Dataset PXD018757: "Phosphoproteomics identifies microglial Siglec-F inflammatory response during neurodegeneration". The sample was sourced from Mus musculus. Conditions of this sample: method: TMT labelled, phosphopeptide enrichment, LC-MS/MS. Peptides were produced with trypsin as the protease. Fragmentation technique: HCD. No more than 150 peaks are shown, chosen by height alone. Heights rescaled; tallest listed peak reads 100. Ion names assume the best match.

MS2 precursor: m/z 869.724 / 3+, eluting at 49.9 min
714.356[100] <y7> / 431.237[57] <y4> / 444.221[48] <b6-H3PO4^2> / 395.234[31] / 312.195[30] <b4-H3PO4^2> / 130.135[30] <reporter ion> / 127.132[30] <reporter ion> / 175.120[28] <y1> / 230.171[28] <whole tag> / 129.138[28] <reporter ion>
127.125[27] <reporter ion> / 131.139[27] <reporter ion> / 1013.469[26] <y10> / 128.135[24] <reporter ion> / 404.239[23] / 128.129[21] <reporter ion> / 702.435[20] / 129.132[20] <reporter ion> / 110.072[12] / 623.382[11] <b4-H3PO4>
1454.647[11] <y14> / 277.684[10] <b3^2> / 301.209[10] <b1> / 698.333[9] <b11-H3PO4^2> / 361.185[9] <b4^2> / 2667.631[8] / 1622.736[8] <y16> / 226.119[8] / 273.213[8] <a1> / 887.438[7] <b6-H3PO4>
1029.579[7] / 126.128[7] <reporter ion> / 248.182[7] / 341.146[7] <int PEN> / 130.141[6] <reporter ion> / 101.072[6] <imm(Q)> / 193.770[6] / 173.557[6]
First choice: [+229.1629]-APRS[+79.9663]PS[+79.9663]PAPENTPSDPADQGAR [very likely]
Modified residues: a TMT 6/10/11-plex tag on the N-terminus, phosphorylation on S4 and phosphorylation on S6
Protein match: Zinc finger protein ZFPM1 (Zfpm1, O35615)
Protein's organism: Mus musculus
Neutral mass: 2606.150 Da
Order not shown by the fragments: P2-R3, P5-S6, P7-A8, P9-T12, P13-D15, P16-D18, Q19-A21